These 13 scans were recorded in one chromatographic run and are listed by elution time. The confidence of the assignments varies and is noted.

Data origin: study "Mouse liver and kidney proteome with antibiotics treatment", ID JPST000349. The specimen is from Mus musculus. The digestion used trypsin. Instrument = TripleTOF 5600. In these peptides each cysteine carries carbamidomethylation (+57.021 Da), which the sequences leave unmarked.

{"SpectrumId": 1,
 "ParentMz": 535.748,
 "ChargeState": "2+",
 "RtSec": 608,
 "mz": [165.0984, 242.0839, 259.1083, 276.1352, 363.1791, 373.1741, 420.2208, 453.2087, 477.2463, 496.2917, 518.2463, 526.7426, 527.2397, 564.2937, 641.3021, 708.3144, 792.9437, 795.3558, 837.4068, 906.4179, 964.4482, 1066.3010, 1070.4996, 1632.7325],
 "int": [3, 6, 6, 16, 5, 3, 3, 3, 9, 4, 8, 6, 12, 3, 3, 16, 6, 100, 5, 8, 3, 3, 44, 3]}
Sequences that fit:
1. FQSGSSSQSR - probable, 90%
Assigned peaks:
259.1083	b2-NH3
276.1352	b2
453.2087	y9-H2O++
477.2463	y4
526.7426	p-H2O++
527.2397	p-NH3++
708.3144	y7
795.3558	y8

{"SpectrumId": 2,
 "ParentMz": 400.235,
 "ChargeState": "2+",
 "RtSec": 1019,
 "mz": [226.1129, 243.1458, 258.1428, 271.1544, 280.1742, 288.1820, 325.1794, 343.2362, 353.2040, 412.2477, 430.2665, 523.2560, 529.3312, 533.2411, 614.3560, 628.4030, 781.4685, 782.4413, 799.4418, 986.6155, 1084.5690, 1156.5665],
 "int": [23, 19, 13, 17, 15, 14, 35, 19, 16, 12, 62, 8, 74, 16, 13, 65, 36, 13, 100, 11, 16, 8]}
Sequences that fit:
1. GNVVSPVK - secure, 99%
Assigned peaks:
243.1458	a3
343.2362	y3
412.2477	y4-H2O
430.2665	y4
529.3312	y5
628.4030	y6

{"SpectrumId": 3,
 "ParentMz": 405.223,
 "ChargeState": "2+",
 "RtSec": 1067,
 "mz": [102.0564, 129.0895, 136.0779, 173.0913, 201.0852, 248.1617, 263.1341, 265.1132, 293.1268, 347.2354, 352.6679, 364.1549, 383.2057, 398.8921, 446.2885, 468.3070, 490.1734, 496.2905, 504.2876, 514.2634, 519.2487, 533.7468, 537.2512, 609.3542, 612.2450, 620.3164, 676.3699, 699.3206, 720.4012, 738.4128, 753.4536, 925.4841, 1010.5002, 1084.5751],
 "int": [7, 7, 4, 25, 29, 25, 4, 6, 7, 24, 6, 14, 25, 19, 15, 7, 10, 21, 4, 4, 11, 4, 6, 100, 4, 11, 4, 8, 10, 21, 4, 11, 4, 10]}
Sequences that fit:
1. AEYVVTK - secure, 98%
Assigned peaks:
102.0564	E immonium
136.0779	Y immonium
173.0913	a2
201.0852	b2
248.1617	y2
347.2354	y3
364.1549	b3
446.2885	y4
609.3542	y5
720.4012	y6-H2O
738.4128	y6

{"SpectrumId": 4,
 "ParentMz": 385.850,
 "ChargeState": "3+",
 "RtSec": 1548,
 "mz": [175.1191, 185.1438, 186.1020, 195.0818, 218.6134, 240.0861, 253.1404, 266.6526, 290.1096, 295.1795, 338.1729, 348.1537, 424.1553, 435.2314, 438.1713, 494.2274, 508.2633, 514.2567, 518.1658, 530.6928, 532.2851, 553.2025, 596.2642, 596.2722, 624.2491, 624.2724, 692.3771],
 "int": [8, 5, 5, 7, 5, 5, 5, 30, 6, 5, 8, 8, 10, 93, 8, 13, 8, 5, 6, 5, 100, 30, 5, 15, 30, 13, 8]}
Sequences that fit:
1. GHDWGAPPYR - probable, 90%
Assigned peaks:
175.1191	y1
266.6526	y4++
435.2314	y3
532.2851	y4
553.2025	b5
624.2491	b6

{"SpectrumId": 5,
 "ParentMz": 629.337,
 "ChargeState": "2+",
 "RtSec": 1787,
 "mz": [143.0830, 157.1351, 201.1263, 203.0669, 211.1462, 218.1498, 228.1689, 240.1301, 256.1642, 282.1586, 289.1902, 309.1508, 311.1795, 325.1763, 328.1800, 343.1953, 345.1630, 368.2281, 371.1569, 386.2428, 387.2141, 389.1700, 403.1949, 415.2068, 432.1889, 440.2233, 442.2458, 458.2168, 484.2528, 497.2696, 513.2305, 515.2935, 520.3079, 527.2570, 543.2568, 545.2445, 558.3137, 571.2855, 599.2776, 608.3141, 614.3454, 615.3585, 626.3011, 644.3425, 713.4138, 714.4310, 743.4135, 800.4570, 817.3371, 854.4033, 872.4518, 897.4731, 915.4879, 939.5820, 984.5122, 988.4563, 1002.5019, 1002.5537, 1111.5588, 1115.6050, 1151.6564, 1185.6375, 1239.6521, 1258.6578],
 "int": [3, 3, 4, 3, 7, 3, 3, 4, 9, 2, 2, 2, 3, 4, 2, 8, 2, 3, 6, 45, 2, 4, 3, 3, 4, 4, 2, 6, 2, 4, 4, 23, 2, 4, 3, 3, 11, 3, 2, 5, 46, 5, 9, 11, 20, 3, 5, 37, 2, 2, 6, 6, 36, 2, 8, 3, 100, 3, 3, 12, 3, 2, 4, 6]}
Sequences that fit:
1. AAISDSVVEPAAK - secure, 99%
Assigned peaks:
143.0830	b2
201.1263	y2-NH3
203.0669	int SD
218.1498	y2
228.1689	a3
256.1642	b3
289.1902	y3
343.1953	b4
368.2281	y4-H2O
386.2428	y4
458.2168	b5
497.2696	y5-H2O
614.3454	y6
713.4138	y7
800.4570	y8
872.4518	b9
897.4731	y9-H2O
915.4879	y9
984.5122	y10-H2O
1002.5019	y10
1111.5588	b12
1115.6050	y11

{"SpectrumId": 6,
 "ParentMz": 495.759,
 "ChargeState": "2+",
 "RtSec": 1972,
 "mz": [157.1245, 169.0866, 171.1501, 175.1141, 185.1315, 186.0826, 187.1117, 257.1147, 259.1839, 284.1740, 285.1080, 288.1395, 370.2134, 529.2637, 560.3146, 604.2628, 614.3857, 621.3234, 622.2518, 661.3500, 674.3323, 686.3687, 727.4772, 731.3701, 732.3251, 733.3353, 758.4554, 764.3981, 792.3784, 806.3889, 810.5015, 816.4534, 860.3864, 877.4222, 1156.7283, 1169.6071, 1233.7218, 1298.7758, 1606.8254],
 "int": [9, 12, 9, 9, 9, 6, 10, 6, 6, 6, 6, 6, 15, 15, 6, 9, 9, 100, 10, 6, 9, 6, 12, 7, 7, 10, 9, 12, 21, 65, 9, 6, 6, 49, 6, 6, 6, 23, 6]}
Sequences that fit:
1. LAGQPWYR - probable, 85%
Assigned peaks:
185.1315	b2
370.2134	b4
621.3234	y4
806.3889	y6

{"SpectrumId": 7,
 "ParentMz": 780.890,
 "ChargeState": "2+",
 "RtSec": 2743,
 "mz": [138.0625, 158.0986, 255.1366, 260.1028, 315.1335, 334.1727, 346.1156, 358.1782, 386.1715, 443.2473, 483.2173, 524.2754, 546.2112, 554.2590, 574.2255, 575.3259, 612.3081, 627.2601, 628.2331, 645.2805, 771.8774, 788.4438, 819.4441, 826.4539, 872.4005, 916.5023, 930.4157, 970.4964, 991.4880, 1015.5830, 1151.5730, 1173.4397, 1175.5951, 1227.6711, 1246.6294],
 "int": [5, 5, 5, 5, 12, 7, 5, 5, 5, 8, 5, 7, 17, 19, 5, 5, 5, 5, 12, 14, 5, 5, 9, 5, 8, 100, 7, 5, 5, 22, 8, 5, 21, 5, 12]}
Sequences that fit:
1. AENACVPPFTVEVK - probable, 90%
Assigned peaks:
260.1028	int CV
315.1335	b3
346.1156	int NAC
386.1715	b4
575.3259	y5
627.2601	b6-H2O
628.2331	b6-NH3
771.8774	p-H2O++
819.4441	y7
916.5023	y8
1015.5830	y9
1175.5951	y10
1246.6294	y11

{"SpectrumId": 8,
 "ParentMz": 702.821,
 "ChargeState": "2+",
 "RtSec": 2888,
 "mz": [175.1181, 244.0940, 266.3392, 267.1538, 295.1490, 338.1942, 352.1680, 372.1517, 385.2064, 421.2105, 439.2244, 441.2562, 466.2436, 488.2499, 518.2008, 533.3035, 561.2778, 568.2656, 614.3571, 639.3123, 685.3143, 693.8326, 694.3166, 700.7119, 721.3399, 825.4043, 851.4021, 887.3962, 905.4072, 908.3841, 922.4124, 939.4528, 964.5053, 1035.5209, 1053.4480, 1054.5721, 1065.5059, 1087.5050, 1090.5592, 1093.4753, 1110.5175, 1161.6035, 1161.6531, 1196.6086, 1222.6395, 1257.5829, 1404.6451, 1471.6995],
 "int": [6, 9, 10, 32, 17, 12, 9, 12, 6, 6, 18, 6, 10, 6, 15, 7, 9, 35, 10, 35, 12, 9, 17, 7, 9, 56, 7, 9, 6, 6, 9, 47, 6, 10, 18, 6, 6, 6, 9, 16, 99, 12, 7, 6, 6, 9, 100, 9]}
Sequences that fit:
1. FFGNNWAETYR - secure, 99%
Assigned peaks:
175.1181	y1
267.1538	a2
295.1490	b2
352.1680	b3
439.2244	y3
568.2656	y4
639.3123	y5
693.8326	p-H2O++
694.3166	p-NH3++
825.4043	y6
922.4124	y7-NH3
939.4528	y7
1093.4753	y9-NH3
1110.5175	y9
1257.5829	y10
1404.6451	p

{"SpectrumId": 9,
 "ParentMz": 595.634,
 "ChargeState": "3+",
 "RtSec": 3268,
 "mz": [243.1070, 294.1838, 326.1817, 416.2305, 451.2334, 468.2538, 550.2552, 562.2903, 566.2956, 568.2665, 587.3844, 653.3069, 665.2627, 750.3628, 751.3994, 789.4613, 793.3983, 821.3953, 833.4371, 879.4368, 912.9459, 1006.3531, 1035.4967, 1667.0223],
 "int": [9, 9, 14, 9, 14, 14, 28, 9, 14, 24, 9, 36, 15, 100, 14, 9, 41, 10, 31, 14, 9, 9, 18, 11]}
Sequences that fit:
1. QNPDIPQLEPSDYLR - probable, 90%
Assigned peaks:
243.1070	b2
550.2552	b5-H2O
566.2956	y4
568.2665	b5
793.3983	b7
879.4368	y7
1035.4967	b9

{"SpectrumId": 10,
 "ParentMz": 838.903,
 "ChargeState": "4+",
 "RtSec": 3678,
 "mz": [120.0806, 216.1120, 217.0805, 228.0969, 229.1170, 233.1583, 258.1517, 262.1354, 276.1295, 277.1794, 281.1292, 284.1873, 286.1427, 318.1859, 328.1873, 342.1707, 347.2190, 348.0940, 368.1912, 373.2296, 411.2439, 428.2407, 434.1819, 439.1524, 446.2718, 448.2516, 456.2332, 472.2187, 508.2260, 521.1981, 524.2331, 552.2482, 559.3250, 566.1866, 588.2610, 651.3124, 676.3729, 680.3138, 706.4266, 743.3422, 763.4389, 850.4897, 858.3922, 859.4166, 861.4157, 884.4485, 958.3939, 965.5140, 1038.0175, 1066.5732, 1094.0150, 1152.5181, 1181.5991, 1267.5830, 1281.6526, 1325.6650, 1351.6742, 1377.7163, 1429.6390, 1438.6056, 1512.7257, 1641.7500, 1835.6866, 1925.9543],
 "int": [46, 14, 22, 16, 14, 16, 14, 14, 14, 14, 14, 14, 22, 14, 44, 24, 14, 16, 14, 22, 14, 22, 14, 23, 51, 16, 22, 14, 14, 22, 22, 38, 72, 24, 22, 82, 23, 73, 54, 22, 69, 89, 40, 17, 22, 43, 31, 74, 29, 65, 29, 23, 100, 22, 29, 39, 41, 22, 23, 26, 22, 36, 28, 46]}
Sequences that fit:
1. DEGHIVLSGDSNTADQNTFAVDTDSGFLVATR - probable, 90%
Assigned peaks:
120.0806	F immonium
217.0805	a2
258.1517	y2-H2O
286.1427	int AVD
439.1524	b4
446.2718	y4
552.2482	b5
651.3124	b6
706.4266	y6
763.4389	y7
850.4897	y8
965.5140	y9
1066.5732	y10
1181.5991	y11
1351.6742	y13

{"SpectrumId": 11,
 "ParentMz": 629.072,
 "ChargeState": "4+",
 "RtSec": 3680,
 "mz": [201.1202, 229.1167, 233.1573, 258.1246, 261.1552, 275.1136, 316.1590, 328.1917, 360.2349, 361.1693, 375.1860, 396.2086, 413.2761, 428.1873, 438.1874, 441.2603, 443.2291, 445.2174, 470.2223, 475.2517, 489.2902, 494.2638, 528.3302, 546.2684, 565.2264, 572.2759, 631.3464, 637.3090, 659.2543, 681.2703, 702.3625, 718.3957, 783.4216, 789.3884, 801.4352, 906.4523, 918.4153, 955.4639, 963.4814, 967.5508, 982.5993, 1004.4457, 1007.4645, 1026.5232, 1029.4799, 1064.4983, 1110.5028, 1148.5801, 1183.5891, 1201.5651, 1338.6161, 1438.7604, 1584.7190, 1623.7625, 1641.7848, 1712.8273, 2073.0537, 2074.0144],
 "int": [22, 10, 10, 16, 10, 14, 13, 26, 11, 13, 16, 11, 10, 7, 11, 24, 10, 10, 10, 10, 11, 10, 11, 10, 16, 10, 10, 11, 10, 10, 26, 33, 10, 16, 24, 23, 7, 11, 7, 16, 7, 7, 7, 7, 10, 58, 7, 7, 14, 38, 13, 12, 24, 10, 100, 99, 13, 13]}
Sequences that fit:
1. IDVLFNVAGFVHHGTILDCEEK - secure, 99%
Assigned peaks:
201.1202	a2
229.1167	b2
328.1917	b3
565.2264	y4
801.4352	b7
906.4523	y16++
963.4814	y17++
1007.4645	y8
1064.4983	y9
1201.5651	y10
1338.6161	y11
1584.7190	y13
1623.7625	y14-H2O
1641.7848	y14
1712.8273	y15

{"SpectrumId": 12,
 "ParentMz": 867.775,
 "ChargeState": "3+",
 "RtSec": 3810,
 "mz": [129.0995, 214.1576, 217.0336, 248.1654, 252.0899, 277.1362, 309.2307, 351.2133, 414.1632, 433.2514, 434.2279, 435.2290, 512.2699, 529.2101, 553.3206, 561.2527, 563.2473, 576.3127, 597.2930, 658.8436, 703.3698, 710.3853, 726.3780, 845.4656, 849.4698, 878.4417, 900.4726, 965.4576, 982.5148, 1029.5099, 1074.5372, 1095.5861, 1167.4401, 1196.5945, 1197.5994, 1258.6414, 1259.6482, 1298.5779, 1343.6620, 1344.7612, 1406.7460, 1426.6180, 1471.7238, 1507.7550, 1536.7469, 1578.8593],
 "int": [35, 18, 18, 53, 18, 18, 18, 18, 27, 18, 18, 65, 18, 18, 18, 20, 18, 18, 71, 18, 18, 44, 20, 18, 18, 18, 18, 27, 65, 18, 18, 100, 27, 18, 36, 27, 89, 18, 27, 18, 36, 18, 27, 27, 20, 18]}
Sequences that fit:
1. GEKPVIENLSEFYINSAIYGETK - probable, 90%
Assigned peaks:
248.1654	y2
434.2279	y4
435.2290	int SAIY
597.2930	y5
703.3698	y12++
710.3853	y6
849.4698	b8-H2O
965.4576	y9-NH3
1095.5861	y10
1196.5945	b11
1258.6414	y11
1343.6620	b12

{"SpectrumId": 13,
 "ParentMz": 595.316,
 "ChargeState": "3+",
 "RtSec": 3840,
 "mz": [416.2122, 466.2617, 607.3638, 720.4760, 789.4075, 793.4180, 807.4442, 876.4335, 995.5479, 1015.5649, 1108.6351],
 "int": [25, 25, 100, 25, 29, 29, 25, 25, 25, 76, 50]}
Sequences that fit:
1. SGGGGNFVLSTSLVGYLR - uncertain, 60%
Assigned peaks:
607.3638	y5
876.4335	b10
995.5479	y9
1108.6351	y10